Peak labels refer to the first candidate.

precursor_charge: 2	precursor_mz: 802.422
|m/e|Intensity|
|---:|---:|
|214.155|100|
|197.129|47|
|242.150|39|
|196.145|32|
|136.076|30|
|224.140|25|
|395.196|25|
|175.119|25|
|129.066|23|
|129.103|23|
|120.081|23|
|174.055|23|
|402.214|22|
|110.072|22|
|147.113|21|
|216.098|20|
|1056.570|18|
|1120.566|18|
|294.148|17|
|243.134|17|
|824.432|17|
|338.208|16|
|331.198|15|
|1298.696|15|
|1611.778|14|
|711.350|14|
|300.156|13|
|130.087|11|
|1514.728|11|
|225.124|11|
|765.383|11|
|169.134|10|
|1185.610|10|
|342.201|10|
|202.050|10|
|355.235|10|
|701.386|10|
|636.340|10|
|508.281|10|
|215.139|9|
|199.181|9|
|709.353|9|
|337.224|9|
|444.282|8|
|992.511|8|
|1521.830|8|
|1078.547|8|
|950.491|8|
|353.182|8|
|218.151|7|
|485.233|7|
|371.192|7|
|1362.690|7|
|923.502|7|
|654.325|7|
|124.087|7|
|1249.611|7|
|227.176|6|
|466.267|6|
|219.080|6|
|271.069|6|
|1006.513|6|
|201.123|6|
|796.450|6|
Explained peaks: 214.16 = a2 | 242.15 = b2 | 224.14 = b2-H2O | 395.20 = y3 | 129.10 = y1-H2O | 147.11 = y1 | 1056.57 = y10-CH4SO | 1120.57 = y10 | 294.15 = y2 | 338.21 = b3-NH3 | 331.20 = y3-CH4SO | 1298.70 = y12-CH4SO | 300.16 = internal LEG | 130.09 = y1-NH3 | 225.12 = b2-NH3 | 765.38 = y6 | 1185.61 = y11-CH4SO | 355.24 = b3 | 701.39 = y6-CH4SO | 636.34 = y5 | 508.28 = y4 | 709.35 = b7-NH3 | 337.22 = b3-H2O | 444.28 = y4-CH4SO | 992.51 = y8 | 1078.55 = b10-H2O | 950.49 = b9-H2O | 353.18 = internal LEQ-H2O | 485.23 = internal NLEQ | 371.19 = internal LEQ | 1362.69 = y12 | 1249.61 = y11 | 466.27 = b4-H2O
Top candidate: QILEGANLEQITM[+15.9949]K, 0.99
PTMs: oxidation on M13
Share of listed intensity explained: 53%
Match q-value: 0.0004
Observed mass: 1602.829 Da
Residues the ladder does not order: Q1-I2, G5-A6, N7-L8

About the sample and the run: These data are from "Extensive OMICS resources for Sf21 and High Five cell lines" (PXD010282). The study covers Spodoptera frugiperda and Trichoplusia ni. Recorded for this sample: strain: Sf21; material: cells; extract: tryptic peptides, high pH reversed-phase prefractionated; method: MaxQuant Andromeda peak list, HCD FTMS. Proteins were cut into peptides with trypsin. Charge deconvolution was applied to those fragments whose charge was readable.